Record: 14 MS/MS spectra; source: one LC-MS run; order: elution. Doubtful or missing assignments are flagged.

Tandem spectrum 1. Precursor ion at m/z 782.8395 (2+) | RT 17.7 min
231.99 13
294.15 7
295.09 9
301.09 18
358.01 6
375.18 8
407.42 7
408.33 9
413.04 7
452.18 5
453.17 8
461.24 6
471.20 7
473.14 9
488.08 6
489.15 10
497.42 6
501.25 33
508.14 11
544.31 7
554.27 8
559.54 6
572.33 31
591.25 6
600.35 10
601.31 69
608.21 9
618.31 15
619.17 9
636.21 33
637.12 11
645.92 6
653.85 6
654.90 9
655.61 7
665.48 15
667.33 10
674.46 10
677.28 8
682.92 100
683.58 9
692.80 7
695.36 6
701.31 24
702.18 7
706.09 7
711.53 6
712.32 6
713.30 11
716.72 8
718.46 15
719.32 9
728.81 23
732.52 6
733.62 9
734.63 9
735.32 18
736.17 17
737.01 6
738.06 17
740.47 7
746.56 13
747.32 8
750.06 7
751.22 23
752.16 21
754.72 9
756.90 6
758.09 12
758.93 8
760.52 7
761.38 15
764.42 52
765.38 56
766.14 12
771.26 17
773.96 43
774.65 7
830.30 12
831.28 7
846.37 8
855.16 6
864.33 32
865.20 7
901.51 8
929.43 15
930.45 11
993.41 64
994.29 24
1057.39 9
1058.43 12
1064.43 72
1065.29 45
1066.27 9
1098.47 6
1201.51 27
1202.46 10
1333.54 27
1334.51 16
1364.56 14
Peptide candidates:
1. TVYHAEEVQ(deam)C(cam)DGR (confidence 0.95)
Share of listed intensity explained: 53%
Cleavages seen: 10 of 12
Observed mass: 1563.664 Da
Stretches of unproven order: C10-D11, G12-R13
Peak annotations: 231.99 [y2]; 489.15 [y4-H2O]; 497.42 [y8++]; 501.25 [b4]; 544.31 [a5]; 554.27 [b5-H2O]; 572.33 [b5]; 601.31 [y10++]; 636.21 [y5]; 637.12 [y5 isotope]; 682.92 [y11++]; 701.31 [b6]; 702.18 [b6 isotope]; 732.52 [y12++]; 735.32 [y6]; 773.96 [parent-H2O++]; 830.30 [b7]; 831.28 [b7 isotope]; 846.37 [y7-H2O]; 864.33 [y7]; 865.20 [y7 isotope]; 901.51 [a8]; 929.43 [b8]; 930.45 [b8 isotope]; 993.41 [y8]; 994.29 [y8 isotope]; 1058.43 [b9]; 1064.43 [y9]; 1065.29 [y9 isotope]; 1201.51 [y10]; 1202.46 [y10 isotope]; 1333.54 [b11]; 1334.51 [b11 isotope]; 1364.56 [y11]

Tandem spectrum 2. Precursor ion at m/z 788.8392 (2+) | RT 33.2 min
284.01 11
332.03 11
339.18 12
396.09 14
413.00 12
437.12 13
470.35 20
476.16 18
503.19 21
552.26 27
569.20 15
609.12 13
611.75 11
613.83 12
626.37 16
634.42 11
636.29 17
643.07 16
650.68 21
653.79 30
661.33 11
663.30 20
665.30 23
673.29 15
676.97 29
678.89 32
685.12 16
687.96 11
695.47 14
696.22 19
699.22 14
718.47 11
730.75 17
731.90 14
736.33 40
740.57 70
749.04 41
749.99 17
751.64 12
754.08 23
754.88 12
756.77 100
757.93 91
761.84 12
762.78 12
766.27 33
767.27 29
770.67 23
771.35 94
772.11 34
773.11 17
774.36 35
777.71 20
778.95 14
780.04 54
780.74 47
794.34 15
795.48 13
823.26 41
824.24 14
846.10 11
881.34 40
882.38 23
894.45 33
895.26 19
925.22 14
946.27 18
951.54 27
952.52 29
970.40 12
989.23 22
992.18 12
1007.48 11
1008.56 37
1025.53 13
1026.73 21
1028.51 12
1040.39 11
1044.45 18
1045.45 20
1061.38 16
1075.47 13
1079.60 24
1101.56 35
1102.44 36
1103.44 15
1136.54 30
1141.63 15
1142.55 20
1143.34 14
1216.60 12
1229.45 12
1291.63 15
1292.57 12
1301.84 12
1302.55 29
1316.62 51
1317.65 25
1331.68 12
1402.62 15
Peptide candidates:
1. GYGYGQGAGTLN(deam)M(ox)DR (confidence 0.98)
Share of listed intensity explained: 24%
Cleavages seen: 11 of 14
Observed mass: 1575.664 Da
Stretches of unproven order: G1-Y2, G3-Y4, M13-D14
Peak annotations: 437.12 [y3]; 552.26 [y4]; 609.12 [b6-NH3]; 626.37 [b6]; 665.30 [y5]; 678.89 [y13++]; 736.33 [b8-H2O]; 766.27 [y6]; 780.04 [parent-H2O++]; 780.74 [parent-NH3++]; 794.34 [b9-NH3]; 823.26 [y7]; 824.24 [y7 isotope]; 894.45 [y8]; 895.26 [y8 isotope]; 951.54 [y9]; 1007.48 [b11-H2O]; 1025.53 [b11]; 1079.60 [y10]; 1136.54 [y11]; 1402.62 [b14]

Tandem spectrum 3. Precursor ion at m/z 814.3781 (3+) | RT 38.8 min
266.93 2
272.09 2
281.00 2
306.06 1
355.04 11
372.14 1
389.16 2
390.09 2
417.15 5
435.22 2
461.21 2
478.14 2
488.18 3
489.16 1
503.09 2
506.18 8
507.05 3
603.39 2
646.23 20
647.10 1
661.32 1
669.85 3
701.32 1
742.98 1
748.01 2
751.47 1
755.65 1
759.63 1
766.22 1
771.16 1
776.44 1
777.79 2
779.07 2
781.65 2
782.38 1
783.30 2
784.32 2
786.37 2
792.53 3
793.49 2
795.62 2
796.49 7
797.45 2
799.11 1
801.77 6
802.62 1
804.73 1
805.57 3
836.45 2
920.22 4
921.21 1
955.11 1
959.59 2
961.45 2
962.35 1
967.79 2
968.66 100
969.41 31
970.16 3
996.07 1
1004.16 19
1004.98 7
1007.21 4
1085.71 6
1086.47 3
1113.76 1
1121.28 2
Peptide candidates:
1. EAAYAPPASGN(deam)QNHPGMYPVSGPK (confidence 0.30)
2. EAAYAPPASGNQN(deam)HPGMYPVSGPK (confidence 0.30)
3. EAAYAPPASGNQ(deam)NHPGMYPVSGPK (confidence 0.20)
Observed mass: 2440.112 Da
Peak annotations under the best match: 272.09 [b3]; 417.15 [b4-H2O]; 488.18 [b5-H2O]; 489.16 [b5-H2O isotope]; 506.18 [b5]; 507.05 [b5 isotope]; 646.23 [y19+++]; 669.85 [y20+++]; 792.53 [y15++]; 968.66 [y19++]; 1004.16 [y20++]; 1085.71 [y21++]; 1121.28 [y22++]

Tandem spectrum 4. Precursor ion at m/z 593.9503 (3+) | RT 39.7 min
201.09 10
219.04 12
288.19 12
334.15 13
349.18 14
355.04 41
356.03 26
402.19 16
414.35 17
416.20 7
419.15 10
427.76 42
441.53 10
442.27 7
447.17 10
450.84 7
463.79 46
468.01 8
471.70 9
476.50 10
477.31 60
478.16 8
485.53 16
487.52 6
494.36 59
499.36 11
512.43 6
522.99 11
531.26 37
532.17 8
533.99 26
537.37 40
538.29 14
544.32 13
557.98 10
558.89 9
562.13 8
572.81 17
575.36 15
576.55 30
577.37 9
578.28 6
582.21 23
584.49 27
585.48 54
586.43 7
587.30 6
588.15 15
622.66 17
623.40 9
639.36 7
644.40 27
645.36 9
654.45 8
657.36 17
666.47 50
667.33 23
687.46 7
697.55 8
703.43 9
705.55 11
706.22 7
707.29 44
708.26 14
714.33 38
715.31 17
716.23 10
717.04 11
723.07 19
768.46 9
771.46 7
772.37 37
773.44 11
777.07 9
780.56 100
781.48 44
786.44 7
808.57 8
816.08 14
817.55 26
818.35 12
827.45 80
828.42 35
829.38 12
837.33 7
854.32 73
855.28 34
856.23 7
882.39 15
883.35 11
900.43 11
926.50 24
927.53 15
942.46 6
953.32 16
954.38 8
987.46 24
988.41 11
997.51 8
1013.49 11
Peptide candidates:
1. KLEDDILVM(ox)DDQN(deam)SK (confidence 0.85)
2. KLEDDILVM(ox)DDQ(deam)NSK (confidence 0.05)
Share of listed intensity explained: 36%
Cleavages seen: 6 of 14
Observed mass: 1778.829 Da
Stretches of unproven order: K1-E3, D4-I6, D10-Q12, N13-K15
Peak annotations under the best match: 349.18 [y3]; 414.35 [b7++]; 427.76 [y7++]; 463.79 [b8++]; 477.31 [y4 or y8++]; 533.99 [y9++]; 537.37 [b9++]; 588.15 [parent-H2O+++]; 705.55 [y12++]; 707.29 [y6]; 708.26 [y6 isotope]; 714.33 [b6]; 715.31 [b6 isotope]; 817.55 [b14++ or y14-H2O++]; 827.45 [b7]; 828.42 [b7 isotope]; 837.33 [y7-NH3]; 854.32 [y7]; 855.28 [y7 isotope]; 926.50 [b8]; 927.53 [b8 isotope]; 953.32 [y8]; 954.38 [y8 isotope]

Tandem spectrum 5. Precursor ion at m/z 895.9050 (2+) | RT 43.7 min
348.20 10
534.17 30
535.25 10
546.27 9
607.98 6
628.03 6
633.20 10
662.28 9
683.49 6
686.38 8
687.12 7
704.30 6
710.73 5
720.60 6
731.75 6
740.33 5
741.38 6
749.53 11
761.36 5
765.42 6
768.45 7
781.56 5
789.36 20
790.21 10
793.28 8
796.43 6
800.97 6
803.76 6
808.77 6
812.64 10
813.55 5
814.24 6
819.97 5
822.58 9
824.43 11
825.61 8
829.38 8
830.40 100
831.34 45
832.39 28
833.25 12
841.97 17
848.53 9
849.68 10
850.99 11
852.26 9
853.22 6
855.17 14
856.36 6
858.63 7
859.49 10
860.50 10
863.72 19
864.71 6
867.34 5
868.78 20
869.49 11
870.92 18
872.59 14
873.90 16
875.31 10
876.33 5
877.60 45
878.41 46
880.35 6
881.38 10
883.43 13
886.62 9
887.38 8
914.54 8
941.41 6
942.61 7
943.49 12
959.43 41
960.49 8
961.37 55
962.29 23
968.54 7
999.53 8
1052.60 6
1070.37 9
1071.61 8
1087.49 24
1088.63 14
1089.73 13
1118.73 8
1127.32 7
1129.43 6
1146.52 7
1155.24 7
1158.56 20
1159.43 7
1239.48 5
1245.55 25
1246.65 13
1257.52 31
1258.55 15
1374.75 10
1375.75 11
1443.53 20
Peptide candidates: no peptide assigned
Observed mass: 1789.795 Da

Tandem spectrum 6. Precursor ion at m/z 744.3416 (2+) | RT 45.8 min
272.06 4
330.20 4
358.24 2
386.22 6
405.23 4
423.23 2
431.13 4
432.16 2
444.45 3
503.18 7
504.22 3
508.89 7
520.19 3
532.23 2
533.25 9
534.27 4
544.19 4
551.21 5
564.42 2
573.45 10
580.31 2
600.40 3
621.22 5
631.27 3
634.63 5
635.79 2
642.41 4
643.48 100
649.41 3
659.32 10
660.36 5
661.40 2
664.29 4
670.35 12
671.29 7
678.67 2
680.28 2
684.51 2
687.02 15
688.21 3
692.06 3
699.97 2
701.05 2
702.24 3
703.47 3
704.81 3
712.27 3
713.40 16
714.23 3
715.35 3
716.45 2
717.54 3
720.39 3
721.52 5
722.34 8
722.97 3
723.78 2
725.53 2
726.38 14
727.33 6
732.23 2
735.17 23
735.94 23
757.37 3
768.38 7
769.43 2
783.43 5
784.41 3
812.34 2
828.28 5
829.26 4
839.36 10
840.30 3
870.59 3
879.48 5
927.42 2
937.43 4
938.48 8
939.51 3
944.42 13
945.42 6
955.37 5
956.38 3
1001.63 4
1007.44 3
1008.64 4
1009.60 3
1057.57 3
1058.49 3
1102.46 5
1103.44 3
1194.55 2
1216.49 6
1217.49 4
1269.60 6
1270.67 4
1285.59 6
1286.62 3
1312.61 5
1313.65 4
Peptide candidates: unidentified
Observed mass: 1486.669 Da

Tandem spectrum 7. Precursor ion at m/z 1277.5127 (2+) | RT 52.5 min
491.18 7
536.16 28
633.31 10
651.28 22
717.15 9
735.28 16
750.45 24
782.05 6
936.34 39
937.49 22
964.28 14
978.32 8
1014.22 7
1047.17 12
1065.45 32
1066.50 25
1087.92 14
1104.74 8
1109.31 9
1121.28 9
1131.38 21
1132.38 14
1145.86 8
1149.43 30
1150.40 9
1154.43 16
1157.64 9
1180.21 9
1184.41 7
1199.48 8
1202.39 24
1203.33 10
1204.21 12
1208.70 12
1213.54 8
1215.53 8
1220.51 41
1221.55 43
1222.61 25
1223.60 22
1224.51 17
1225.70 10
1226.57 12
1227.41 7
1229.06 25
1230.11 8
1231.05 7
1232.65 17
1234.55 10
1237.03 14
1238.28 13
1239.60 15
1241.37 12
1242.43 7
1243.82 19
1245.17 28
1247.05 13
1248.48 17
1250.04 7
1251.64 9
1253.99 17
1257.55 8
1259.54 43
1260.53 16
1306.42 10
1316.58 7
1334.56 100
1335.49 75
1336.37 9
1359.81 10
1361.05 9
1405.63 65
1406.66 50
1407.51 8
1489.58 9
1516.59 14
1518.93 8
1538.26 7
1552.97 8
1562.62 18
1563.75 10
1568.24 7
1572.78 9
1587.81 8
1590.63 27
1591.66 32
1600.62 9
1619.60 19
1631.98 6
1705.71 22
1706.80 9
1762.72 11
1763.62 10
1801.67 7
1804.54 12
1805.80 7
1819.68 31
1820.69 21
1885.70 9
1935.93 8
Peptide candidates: no peptide assigned
Observed mass: 2553.011 Da

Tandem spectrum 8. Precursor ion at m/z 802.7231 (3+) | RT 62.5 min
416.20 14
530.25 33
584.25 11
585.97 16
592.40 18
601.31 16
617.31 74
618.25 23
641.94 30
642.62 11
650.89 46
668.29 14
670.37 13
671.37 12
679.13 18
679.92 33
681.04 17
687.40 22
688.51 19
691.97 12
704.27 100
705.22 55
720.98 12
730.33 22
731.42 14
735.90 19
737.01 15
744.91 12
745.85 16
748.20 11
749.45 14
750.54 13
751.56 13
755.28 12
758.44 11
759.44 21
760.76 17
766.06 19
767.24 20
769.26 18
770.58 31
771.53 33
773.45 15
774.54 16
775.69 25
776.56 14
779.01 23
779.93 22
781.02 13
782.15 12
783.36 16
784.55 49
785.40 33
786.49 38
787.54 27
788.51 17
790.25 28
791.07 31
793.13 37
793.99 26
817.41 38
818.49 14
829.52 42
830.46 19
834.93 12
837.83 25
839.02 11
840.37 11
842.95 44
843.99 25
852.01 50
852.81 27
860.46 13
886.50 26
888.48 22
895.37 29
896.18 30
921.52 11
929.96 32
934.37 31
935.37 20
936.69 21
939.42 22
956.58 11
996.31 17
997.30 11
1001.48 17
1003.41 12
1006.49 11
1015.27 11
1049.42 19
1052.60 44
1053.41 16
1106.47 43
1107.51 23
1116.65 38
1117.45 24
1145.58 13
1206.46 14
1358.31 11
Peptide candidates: unknown
Observed mass: 2405.147 Da

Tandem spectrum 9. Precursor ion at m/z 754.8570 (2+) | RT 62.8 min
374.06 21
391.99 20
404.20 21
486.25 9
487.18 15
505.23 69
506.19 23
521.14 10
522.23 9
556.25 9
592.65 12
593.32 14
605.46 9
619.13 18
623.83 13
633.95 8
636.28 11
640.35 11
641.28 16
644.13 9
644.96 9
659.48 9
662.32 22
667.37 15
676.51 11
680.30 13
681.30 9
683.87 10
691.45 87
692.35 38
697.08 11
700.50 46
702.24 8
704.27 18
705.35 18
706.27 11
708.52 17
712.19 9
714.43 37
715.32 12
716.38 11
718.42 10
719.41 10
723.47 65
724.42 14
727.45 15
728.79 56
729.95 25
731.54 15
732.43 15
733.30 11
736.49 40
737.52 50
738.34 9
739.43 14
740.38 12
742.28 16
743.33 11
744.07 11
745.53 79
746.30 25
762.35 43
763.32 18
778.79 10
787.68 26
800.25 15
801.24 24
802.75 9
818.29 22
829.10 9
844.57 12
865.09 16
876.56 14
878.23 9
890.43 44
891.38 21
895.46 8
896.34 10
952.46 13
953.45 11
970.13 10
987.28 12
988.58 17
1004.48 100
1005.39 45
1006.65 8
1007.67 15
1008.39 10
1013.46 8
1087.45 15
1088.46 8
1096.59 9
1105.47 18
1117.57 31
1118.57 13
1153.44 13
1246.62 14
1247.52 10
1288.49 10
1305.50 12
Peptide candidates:
1. C(cam)TELN(deam)QAWTSLGK (confidence 0.90)
2. C(cam)TELNQ(deam)AWTSLGK (confidence 0.05)
Share of listed intensity explained: 36%
Cleavages seen: 7 of 12
Observed mass: 1507.699 Da
Stretches of unproven order: C1-E3, L4-N5, S10-L11, G12-K13
Peak annotations under the best match: 404.20 [y4]; 486.25 [b4-H2O]; 505.23 [y5]; 506.19 [y5 isotope]; 619.13 [b5]; 691.45 [y6]; 692.35 [y6 isotope]; 745.53 [parent-H2O++]; 762.35 [y7]; 763.32 [y7 isotope]; 800.25 [b7-H2O]; 801.24 [b7-NH3]; 818.29 [b7]; 890.43 [y8]; 891.38 [y8 isotope]; 1004.48 [b8]; 1087.45 [b9-H2O]; 1088.46 [b9-H2O isotope]; 1105.47 [b9]; 1118.57 [y10]; 1288.49 [b11-NH3]; 1305.50 [b11]

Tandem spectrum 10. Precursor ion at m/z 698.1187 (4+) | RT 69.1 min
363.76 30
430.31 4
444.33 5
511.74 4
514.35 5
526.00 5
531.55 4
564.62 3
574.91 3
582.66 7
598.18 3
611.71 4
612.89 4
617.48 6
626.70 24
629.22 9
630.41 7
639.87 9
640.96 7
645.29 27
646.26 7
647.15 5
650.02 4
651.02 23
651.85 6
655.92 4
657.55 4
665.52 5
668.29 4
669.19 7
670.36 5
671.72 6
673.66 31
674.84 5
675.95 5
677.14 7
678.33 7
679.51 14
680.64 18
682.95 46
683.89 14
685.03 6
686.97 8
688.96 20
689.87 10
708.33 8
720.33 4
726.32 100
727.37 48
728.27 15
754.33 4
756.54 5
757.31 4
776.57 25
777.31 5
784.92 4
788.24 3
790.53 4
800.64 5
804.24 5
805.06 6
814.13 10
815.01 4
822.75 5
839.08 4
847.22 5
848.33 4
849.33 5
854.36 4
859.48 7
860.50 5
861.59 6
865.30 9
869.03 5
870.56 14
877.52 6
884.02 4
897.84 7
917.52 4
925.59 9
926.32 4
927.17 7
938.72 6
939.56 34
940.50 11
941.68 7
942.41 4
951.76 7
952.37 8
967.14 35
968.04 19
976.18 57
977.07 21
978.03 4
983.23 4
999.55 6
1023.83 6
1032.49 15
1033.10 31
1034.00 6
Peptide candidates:
1. VPQAIHQLYLDSNKIETIPN(deam)GYFK (confidence 0.95)
Share of listed intensity explained: 35%
Cleavages seen: 9 of 23
Observed mass: 2788.446 Da
Stretches of unproven order: V1-P2, Q3-L8, Y9-L10, S12-E16, G21-K24
Peak annotations: 363.76 [y6++]; 514.35 [y4]; 629.22 [y5]; 639.87 [b11++]; 688.96 [b18+++]; 726.32 [y6]; 727.37 [y6 isotope]; 814.13 [y14++]; 865.30 [y22+++]; 870.56 [y15++ or b8-NH3]; 925.59 [b16++]; 952.37 [y16++]; 967.14 [b17-H2O++]; 976.18 [b17++]; 1032.49 [b18++ or b9-H2O]

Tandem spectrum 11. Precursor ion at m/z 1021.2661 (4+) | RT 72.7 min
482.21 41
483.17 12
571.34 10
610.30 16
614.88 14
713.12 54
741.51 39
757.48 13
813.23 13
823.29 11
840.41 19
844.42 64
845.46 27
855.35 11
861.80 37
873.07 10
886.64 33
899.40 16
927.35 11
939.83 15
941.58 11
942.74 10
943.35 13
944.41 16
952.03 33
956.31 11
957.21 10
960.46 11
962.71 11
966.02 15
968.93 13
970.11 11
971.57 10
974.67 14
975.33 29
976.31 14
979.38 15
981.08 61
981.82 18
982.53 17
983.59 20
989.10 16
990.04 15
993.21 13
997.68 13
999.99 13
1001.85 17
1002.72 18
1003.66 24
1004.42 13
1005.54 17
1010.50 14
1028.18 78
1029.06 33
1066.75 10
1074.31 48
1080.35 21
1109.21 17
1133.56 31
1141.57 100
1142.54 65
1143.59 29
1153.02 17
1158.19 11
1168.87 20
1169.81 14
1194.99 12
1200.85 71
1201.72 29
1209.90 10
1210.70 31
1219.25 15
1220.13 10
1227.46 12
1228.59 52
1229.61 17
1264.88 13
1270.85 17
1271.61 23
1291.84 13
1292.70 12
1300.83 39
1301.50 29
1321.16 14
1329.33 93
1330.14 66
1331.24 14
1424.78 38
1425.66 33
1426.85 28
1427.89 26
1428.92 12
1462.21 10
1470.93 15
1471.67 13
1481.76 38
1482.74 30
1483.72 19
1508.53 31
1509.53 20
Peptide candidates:
1. EHQEQEPELGGAHAANVASVPIATYGPVSPTVSFQPLPR with an M+1 precursor (confidence 0.70)
2. EHQEQEPELGGAHAAN(deam)VASVPIATYGPVSPTVSFQPLPR (confidence 0.05)
Observed mass: 4081.035 Da (M+1 peak)
Peak annotations under the best match: 482.21 [y4]; 483.17 [y4 isotope]; 610.30 [y5]; 741.51 [y14++]; 757.48 [y6 or b14++]; 844.42 [y7]; 845.46 [y7 isotope]; 886.64 [b26+++]; 899.40 [b17++]; 943.35 [y8]; 952.03 [b28+++]; 979.38 [a8]; 981.08 [b29+++]; 1028.18 [b20++]; 1141.57 [y10]; 1200.85 [b35+++]; 1219.25 [b24++]; 1228.59 [y11]; 1229.61 [y11 isotope]; 1300.83 [b25++]; 1329.33 [b26++]; 1424.78 [y13]; 1425.66 [y13 isotope]; 1470.93 [b29++]; 1481.76 [y14]; 1482.74 [y14 isotope]

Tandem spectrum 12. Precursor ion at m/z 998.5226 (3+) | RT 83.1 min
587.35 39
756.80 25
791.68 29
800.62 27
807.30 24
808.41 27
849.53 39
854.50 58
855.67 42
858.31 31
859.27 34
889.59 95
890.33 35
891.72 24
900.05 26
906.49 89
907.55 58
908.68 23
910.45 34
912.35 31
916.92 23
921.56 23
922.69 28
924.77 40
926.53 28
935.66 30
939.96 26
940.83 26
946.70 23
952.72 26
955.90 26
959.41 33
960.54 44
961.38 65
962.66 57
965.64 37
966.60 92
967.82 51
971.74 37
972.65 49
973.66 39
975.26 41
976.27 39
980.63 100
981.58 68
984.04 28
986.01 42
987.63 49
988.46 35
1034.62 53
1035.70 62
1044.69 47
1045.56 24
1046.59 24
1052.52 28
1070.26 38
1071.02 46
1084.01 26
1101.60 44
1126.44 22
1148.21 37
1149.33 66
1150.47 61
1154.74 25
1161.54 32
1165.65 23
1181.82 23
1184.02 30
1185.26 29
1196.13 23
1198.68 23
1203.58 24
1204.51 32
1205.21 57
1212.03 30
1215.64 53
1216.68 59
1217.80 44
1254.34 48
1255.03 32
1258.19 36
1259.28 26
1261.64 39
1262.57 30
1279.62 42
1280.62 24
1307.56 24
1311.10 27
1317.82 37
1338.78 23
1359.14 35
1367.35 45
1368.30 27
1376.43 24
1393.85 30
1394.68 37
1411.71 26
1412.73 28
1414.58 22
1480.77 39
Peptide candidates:
1. IDGSLVIRPYTPVTSDEDQGYVDLVIK with an M+1 precursor (confidence 0.85)
Share of listed intensity explained: 26%
Cleavages seen: 16 of 26
Observed mass: 2992.546 Da (M+1 peak)
Stretches of unproven order: I1-L5, P9-Y10, P12-V13, D16-E17, Y21-V22, D23-L24, I26-K27
Peak annotations: 587.35 [y5]; 756.80 [b14++]; 791.68 [y14++ or b15-H2O++]; 800.62 [b15++]; 849.53 [y7]; 854.50 [b8]; 889.59 [y16++]; 906.49 [y8]; 907.55 [y8 isotope]; 922.69 [b17++]; 939.96 [y17++]; 1034.62 [y9]; 1070.26 [y19++]; 1148.21 [y20++]; 1203.58 [b22++]; 1204.51 [y21++]; 1215.64 [b11]; 1254.34 [y22++]; 1317.82 [b24++]; 1367.35 [b25++]; 1411.71 [b13]; 1412.73 [b13 isotope]; 1480.77 [y13]

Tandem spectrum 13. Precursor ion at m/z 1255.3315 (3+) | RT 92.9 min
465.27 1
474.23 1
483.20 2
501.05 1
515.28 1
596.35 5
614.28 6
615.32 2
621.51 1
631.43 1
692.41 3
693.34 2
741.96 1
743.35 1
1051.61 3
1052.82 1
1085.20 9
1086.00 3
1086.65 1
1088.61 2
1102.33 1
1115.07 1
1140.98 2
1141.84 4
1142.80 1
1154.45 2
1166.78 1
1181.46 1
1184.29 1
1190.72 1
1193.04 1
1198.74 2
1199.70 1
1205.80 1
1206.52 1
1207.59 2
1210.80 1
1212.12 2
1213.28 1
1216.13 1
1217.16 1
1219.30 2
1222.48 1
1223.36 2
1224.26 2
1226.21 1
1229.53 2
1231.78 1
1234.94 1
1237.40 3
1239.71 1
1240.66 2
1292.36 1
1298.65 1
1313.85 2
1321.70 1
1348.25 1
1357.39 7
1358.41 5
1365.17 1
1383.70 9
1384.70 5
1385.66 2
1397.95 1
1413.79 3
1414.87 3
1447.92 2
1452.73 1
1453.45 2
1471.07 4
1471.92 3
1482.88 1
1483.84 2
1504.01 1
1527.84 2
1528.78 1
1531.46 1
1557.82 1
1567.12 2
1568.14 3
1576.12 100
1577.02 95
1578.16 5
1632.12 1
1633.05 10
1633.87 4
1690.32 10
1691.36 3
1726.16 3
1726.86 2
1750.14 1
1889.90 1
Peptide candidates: no confident match
Observed mass: 3762.973 Da

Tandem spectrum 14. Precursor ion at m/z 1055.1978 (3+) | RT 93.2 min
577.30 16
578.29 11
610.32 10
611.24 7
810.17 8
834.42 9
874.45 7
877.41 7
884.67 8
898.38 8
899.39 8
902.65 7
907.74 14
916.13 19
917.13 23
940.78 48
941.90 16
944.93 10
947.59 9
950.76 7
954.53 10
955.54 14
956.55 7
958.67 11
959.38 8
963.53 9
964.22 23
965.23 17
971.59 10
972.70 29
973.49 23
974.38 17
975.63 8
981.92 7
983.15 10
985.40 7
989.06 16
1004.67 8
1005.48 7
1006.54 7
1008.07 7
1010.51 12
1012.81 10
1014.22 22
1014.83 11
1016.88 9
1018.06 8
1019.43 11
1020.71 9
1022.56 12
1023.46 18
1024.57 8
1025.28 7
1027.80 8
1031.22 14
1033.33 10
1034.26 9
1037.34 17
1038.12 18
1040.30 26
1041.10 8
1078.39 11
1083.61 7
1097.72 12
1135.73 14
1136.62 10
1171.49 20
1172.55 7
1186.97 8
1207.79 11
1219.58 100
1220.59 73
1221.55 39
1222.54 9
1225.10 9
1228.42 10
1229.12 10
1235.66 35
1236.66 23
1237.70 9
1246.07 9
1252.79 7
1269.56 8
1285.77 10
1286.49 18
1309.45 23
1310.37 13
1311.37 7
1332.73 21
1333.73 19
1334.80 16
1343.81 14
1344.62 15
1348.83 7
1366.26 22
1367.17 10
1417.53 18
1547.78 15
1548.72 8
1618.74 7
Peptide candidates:
1. FDGILGM(ox)GYPHISVN(deam)NVLPVFDNLMQQK (confidence 0.25)
2. FDGILGM(ox)GYPHISVNNVLPVFDN(deam)LMQQK (confidence 0.05)
Observed mass: 3162.572 Da
Peak annotations under the best match: 810.17 [b15++]; 1023.46 [y8]; 1024.57 [y8 isotope]; 1097.72 [y19++]; 1207.79 [y21++]; 1219.58 [y10]; 1220.59 [y10 isotope]; 1332.73 [y11]; 1333.73 [y11 isotope]; 1366.26 [y24++]; 1618.74 [b15]

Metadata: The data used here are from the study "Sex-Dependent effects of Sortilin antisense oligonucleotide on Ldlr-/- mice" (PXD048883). Species of origin: Mus musculus. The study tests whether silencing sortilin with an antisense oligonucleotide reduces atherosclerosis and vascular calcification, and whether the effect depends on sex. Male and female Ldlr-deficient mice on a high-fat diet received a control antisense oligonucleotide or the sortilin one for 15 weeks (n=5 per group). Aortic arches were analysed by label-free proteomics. Aortic arches bead-homogenized, digested with the iST kit (30 µg protein); label-free nanoLC-MS/MS on C18 (90 min gradient) with an Orbitrap Fusion Lumos, top-speed CID and ion-trap MS/MS. Recorded for this sample: material: aortic arch; genotype: Ldlr knockout; medium: high-fat diet; time: 15 weeks of treatment; treatment: control antisense oligonucleotide (ASO-CT). Enzymatic digestion was performed using trypsin. Instrument = Orbitrap Fusion Lumos; fragmentation = CID. MS2 resolution: low (0.5 m/z tolerance).